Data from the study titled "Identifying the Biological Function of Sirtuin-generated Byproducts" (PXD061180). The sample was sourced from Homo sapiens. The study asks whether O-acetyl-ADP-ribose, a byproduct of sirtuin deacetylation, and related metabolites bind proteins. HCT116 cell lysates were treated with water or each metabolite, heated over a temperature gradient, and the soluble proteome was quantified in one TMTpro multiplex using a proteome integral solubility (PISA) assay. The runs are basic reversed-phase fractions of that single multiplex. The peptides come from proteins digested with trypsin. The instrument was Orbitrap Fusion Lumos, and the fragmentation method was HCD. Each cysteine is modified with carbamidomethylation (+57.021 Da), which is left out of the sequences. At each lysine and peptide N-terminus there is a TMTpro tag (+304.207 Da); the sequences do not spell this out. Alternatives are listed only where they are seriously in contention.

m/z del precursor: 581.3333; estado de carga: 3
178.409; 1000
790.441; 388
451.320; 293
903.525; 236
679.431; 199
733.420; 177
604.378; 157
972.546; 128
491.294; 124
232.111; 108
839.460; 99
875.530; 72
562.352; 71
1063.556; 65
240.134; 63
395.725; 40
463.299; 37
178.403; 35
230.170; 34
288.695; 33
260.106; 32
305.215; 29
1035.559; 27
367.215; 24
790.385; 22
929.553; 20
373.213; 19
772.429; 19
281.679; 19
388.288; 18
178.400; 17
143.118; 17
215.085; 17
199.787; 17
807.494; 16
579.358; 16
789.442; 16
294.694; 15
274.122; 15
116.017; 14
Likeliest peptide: WLEGLCVEK
Match probability: 0.99
Modifications: only the fixed ones
Elemental formula: C67[13C]14H130N14[15N]4O21S
Theoretical neutral mass: 1740.9730 Da
Precursor mass error: +2.9 ppm
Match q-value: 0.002
Protein: ERO1-like protein alpha (ERO1A, Q96HE7)
Organism: Homo sapiens
Observed mass: 1740.978 Da
Order not fixed by the main ion series: V7-E8
What each peak is: 790.441: b4, 451.320: y1, 903.525: b5, 679.431: y3, 733.420: b3, 604.378: b2, 491.294: b1, 232.111: int(CV-CO), 839.460: y4, 875.530: a5, 562.352: y2-H2O, 1063.556: b6, 463.299: a1, 260.106: int(CV), 305.215: whole tag, 1035.559: a6, 772.429: b4-H2O, 281.679: y2-H2O++, 274.122: int(LC)